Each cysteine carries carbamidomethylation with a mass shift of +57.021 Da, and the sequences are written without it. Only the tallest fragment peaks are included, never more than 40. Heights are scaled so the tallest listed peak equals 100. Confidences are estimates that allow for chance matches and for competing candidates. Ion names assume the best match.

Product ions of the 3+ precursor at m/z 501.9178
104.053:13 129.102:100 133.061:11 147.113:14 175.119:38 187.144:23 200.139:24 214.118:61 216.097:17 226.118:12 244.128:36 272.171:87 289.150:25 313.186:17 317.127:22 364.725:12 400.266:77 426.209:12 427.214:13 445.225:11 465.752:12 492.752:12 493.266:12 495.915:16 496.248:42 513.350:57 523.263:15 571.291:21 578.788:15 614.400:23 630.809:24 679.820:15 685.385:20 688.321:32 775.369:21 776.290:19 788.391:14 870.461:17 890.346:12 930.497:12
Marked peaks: 175.119 = y1 +R, 272.171 = y2 +P, 400.266 = y3 +K, 513.350 = y4 +I, 614.400 = y5 +T, 364.725 = y6^2 +N, 930.497 = y8 +SD, 465.752 = y8^2, 523.263 = y9^2 +D, 630.809 = y11^2 +SQ, 688.321 = y12^2 +D, 244.128 = b2 +KD, 890.346 = b8, 578.788 = y10-NH3^2, 226.118 = b2-H2O, 495.915 = parent-H2O^3, 216.097 = int SQ
Candidate: KDSQDSDNTIKPR
Certainty: 0.99
Formula: C60H102N20O25; Calculated mass: 1502.7325 Da; Error: -0.6 ppm; Observed mass: 1502.732 Da

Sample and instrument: The sample: organism: Synechococcus; treatment: cyanophage infection. Protease for the digest: trypsin. Run on Q Exactive, fragmented with HCD.